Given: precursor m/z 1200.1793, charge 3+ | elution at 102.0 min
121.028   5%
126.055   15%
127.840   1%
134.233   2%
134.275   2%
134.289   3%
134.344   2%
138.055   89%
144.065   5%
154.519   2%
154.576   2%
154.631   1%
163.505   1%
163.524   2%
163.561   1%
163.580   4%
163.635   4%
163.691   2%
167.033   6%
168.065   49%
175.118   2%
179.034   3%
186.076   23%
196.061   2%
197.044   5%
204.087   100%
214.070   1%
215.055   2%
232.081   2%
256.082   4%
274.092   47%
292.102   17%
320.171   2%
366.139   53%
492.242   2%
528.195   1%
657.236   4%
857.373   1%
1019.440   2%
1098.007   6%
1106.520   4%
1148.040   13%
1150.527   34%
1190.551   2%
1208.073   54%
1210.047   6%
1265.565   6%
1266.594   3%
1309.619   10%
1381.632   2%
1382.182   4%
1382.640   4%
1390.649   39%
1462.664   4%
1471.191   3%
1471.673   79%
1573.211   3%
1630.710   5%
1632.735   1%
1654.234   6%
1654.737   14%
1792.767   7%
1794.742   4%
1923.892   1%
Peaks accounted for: none
Possible identities: not identified
Neutral mass: 3597.516 Da

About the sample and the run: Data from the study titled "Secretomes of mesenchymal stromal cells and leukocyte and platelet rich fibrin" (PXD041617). Taxon: Homo sapiens. The sample: material: L-PRF conditioned medium; extract: conditioned medium, 3 kDa ultrafiltration. The digestion used trypsin. These are HCD spectra acquired on LTQ Orbitrap Elite.